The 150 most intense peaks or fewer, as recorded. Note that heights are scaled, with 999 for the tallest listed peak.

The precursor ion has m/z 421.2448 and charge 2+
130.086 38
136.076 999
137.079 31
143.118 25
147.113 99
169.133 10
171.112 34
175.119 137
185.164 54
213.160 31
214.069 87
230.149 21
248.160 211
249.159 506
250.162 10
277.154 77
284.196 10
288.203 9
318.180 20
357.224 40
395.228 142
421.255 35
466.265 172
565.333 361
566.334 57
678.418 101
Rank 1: YLVAFTK
Posterior probability: 99%
Chemical formula: C42H64N8O10
Theoretical neutral mass: 840.4745 Da
Bond coverage: 6 of 6
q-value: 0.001
Residues the ladder does not order: none
Fragment annotation: immonium Y = 136.076, a_2+ = 249.159, y_5+ = 565.333, y_2+ = 248.160, y_4+ = 466.265, y_3+ = 395.228, y_6+ = 678.418, y_1+ = 147.113, b_2+ = 277.154, y_5+ M+1 = 566.334, LV-CO internal = 185.164, y_1-NH3+ = 130.086, VA internal = 171.112, immonium Y M+1 = 137.079, LV internal = 213.160, VA-CO internal = 143.118, y_2-H2O+ = 230.149, VAF internal = 318.180, LVA internal = 284.196, a_2+ M+1 = 250.162

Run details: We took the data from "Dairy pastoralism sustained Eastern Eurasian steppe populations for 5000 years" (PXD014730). Sample conditions: organism: Homo sapiens (ancient); material: dental calculus; extract: demineralized, SP3 protein extraction. Protease for the digest: trypsin. Spectrometer: Q Exactive.